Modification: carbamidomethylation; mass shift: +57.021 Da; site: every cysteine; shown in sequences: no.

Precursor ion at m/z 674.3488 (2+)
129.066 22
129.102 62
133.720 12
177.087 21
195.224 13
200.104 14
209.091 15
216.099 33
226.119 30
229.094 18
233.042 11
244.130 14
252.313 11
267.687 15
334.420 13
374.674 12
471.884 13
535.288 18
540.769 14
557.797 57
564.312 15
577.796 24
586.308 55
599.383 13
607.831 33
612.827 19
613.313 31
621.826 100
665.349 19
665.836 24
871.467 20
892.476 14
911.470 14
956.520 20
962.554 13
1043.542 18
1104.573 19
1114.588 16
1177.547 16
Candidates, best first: {"DKKKVENNSAGAS": 0.99}
Molecular formula: C54H94N18O22
Error: +3.0 ppm
Explained intensity: 67%
Bond coverage: 7 of 12
Source protein: RE1-silencing transcription factor-like isoform X4 (LOC113493546, A0A7E5VGK3)
Position in protein: 624-636
Observed mass: 1346.683 Da
Order not fixed by the main ion series: D1-K2, K3-V5, E6-N8
Assigned peaks: internal AG = 129.066 | y2 = 177.087 | internal AGA = 200.104 | y3-H2O = 216.099 | b2-H2O = 226.119 | internal NN = 229.094 | b2 = 244.130 | b10²⁺ = 557.797 | b11-NH3²⁺ = 577.796 | b11²⁺ = 586.308 | b5 = 599.383 | y12-H2O²⁺ = 607.831 | b12-H2O²⁺ = 612.827 | b12-NH3²⁺ = 613.313 | b12²⁺ = 621.826 | parent-H2O²⁺ = 665.349 | parent-NH3²⁺ = 665.836 | b8 = 956.520 | b9 = 1043.542 | y11 = 1104.573 | b10 = 1114.588

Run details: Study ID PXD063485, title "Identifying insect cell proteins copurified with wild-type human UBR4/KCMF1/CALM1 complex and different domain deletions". The sample originates from Trichoplusia ni. Sample conditions: strain: High Five cells; material: purified recombinant human UBR4/KCMF1/CALM1 complex with copurified insect proteins; extract: HisTrap affinity and size-exclusion purification. The protein sample was treated with Asp-N for digestion. The fragmentation method was HCD, and the measurements were made on Orbitrap Exploris 480.